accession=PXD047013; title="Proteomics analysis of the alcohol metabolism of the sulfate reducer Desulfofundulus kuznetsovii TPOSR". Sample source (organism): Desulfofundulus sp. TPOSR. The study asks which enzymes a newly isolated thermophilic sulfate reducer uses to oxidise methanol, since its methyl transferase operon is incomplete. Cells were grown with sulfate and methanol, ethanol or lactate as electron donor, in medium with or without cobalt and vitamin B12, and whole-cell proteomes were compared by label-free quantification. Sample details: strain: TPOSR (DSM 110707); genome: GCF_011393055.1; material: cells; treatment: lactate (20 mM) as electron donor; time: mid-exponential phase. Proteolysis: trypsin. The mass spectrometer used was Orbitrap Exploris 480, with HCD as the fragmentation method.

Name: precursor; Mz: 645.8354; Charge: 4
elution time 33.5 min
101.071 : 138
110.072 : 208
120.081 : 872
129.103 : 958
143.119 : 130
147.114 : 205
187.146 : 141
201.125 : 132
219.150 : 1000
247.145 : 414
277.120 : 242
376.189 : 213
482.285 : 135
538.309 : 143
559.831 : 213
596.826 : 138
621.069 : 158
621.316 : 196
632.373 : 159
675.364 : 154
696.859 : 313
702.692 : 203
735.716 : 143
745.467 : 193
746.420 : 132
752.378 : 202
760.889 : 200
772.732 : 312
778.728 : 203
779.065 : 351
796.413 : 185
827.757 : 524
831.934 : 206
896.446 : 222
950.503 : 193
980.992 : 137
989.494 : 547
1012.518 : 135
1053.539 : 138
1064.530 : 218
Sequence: VFEVKWEAAQAEKNGFAHFMLK (near certain)
Elemental formula: C121H178N30O31S | Calculated mass: 2579.2995 Da | Error: +5.0 ppm | Share of listed intensity explained: 83% | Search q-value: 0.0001 | Measured neutral mass: 2579.312 Da
Peak labels:
101.071 : 138 = immonium Q
110.072 : 208 = immonium H
120.081 : 872 = immonium F
129.103 : 958 = y1-H2O
143.119 : 130 = ?
147.114 : 205 = y1
187.146 : 141 = ?
201.125 : 132 = ?
219.150 : 1000 = a2
247.145 : 414 = b2
277.120 : 242 = internal-FE
376.189 : 213 = b3
482.285 : 135 = ?
538.309 : 143 = y4
559.831 : 213 = ?
596.826 : 138 = y10++
621.069 : 158 = y21++++
621.316 : 196 = b11-H2O++
632.373 : 159 = ?
675.364 : 154 = y5
696.859 : 313 = y12++
702.692 : 203 = y18+++
735.716 : 143 = y19+++
745.467 : 193 = ?
746.420 : 132 = ?
752.378 : 202 = y13-NH3++
760.889 : 200 = y13++
772.732 : 312 = ?
778.728 : 203 = y20+++
779.065 : 351 = y20+++ isotope
796.413 : 185 = y14++
827.757 : 524 = y21+++
831.934 : 206 = y15++
896.446 : 222 = y16++
950.503 : 193 = y8
980.992 : 137 = ?
989.494 : 547 = b8
1012.518 : 135 = ?
1053.539 : 138 = y18++
1064.530 : 218 = y9